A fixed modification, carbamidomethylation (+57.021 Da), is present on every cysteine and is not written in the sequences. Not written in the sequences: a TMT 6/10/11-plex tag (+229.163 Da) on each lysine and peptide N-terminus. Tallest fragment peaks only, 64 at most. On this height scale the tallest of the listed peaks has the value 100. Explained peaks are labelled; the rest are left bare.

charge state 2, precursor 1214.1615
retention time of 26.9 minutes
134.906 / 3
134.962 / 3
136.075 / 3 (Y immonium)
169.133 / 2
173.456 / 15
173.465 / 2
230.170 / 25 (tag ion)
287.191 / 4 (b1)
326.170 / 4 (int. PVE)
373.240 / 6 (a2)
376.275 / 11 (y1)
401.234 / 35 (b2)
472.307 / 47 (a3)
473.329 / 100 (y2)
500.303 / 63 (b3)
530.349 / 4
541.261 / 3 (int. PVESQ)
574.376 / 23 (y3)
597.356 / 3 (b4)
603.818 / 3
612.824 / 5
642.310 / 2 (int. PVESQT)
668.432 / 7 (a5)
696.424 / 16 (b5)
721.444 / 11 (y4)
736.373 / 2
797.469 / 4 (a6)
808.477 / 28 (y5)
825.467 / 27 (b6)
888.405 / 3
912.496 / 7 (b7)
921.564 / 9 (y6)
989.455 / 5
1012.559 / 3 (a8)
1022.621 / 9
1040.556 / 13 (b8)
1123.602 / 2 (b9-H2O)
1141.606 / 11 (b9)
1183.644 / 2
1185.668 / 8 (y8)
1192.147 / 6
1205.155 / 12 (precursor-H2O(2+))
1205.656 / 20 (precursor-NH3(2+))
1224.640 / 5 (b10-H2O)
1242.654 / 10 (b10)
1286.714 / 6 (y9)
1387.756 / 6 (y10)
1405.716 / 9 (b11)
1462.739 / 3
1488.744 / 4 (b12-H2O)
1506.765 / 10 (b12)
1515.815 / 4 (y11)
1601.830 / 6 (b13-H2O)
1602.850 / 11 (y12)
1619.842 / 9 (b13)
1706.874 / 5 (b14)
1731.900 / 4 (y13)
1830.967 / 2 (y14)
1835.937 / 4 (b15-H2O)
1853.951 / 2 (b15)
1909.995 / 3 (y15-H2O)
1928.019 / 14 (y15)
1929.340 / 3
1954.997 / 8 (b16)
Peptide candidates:
1) GNVPVESQTTYTISFTPK (near certain)
Modified residues: only the fixed ones | Elemental formula: C104[13C]8H177N23[15N]2O34 | Calculated monoisotopic mass: 2426.3099 Da | Intensity explained: 90% | Bond coverage: 17 of 17 | From protein: Stabilizer of axonemal microtubules 1 (SAXO1, Q8IYX7) | Residues: 398-415 | Species: Homo sapiens | Precursor neutral mass: 2426.308 Da

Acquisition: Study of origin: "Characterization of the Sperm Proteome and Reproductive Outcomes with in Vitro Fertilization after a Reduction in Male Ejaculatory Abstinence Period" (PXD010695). This one is from Homo sapiens. Sample conditions: material: sperm from semen; clinical group: normal. enzyme=trypsin. Precursors were fragmented using HCD; instrument: Orbitrap Fusion.